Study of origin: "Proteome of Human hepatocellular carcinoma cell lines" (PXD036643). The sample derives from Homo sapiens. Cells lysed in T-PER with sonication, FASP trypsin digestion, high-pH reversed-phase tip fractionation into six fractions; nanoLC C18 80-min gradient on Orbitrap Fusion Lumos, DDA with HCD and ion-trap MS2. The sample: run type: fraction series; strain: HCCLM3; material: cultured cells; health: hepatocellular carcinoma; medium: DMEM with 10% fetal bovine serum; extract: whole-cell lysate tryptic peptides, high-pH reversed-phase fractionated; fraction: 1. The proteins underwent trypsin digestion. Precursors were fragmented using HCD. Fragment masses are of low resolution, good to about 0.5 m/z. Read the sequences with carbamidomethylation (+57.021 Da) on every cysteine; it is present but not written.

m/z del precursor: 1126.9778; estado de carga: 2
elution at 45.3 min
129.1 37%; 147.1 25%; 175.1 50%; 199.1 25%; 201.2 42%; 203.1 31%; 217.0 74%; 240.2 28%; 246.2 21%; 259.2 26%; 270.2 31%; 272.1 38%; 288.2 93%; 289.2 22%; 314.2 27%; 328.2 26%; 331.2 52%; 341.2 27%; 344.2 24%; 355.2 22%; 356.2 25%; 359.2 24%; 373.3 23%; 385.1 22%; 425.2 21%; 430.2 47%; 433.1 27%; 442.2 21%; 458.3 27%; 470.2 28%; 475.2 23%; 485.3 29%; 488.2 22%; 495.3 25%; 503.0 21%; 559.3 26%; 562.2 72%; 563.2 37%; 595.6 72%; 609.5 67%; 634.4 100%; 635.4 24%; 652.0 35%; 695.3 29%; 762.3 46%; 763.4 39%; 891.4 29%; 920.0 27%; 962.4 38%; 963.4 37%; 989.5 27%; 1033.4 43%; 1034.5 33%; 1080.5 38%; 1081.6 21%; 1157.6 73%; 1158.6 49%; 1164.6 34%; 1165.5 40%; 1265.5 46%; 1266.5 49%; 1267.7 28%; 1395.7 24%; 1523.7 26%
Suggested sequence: SEAAEAGN(deam)GAETMAAEAESAQTR
Match probability: 0.90
Close rivals: none in contention
Mass error: -3.9 ppm
Matched intensity: 38%
Cleavages seen: 14 of 22
Source protein: A-kinase anchor protein 8 (AKAP8, O43823)
Species: Homo sapiens
Order taken from the database: S1-E2, G7-E11, A17-E18, A20-T22
Marked peaks: y1+ at 175.1, y4+ at 475.2, y5+ at 562.2, y7+ at 762.3, y8+ at 891.4, y9+ at 962.4, y10+ at 1033.4, y11+ at 1164.6, y12+ at 1265.5, b2+ at 217.0, b3+ at 288.2, b4+ at 359.2, b5+ at 488.2, b6+ at 559.3, y2-NH3+ at 259.2, y4-NH3+ at 458.3, b2-H2O+ at 199.1, b3-H2O+ at 270.2, b4-H2O+ at 341.2, b5-H2O+ at 470.2, a4+ at 331.2, y10+ iso1 at 1034.5